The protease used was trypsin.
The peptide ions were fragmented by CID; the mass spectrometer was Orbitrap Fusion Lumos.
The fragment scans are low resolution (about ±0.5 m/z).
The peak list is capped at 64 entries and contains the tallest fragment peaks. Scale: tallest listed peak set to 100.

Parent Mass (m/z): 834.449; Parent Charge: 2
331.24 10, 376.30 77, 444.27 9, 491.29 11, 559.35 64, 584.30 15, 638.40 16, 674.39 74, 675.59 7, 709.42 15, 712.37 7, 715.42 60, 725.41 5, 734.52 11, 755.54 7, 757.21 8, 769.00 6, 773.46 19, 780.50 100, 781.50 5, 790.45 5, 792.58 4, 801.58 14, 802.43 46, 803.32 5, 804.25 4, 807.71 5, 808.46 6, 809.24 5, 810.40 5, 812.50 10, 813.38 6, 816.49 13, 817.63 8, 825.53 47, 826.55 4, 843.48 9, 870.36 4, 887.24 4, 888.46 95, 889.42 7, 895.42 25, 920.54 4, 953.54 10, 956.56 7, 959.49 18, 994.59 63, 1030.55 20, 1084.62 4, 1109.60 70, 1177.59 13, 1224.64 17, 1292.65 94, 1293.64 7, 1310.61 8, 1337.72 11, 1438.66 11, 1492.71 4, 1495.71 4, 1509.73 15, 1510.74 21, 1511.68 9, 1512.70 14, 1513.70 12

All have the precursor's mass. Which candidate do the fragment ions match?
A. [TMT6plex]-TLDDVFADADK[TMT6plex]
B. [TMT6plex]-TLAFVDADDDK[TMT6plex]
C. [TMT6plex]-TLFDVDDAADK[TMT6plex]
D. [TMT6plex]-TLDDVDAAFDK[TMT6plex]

D. Matched b and y ion counts: 15 for A, 9 for B, 9 for C and 20 for D.

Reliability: 99%
Explained peaks: 331.24 = b1; 376.30 = y1; 444.27 = b2; 491.29 = y2; 559.35 = b3; 638.40 = y3; 674.39 = b4; 709.42 = y4; 755.54 = b5-H2O; 773.46 = b5; 780.50 = y5; 781.50 = y5 isotope; 825.53 = p-H2O++; 870.36 = b6-H2O; 888.46 = b6; 889.42 = b6 isotope; 895.42 = y6; 959.49 = b7; 994.59 = y7; 1030.55 = b8; 1109.60 = y8; 1177.59 = b9; 1224.64 = y9; 1292.65 = b10; 1293.64 = b10 isotope; 1337.72 = y10